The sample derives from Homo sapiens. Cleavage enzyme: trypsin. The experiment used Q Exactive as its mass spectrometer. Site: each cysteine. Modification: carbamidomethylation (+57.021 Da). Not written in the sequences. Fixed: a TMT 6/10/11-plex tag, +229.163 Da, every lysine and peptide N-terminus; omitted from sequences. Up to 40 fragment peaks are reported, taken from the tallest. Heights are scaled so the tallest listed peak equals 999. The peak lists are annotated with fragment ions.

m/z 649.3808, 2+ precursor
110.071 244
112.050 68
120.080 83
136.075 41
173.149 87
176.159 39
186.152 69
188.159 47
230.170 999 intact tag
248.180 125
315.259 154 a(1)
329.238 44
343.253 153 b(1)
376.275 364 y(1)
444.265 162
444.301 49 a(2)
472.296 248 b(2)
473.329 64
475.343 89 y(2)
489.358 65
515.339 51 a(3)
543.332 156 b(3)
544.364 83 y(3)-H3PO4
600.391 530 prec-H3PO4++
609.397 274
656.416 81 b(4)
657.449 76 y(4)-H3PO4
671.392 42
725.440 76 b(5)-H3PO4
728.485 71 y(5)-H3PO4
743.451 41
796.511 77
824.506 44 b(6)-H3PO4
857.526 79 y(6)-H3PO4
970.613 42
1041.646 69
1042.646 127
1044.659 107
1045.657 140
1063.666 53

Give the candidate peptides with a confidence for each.
LEALS[Phospho]VK 0.99

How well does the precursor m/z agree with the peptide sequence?
Calculation gives m/z 649.3803, hence an error of +0.8 ppm.

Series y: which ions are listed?
y1 and y2.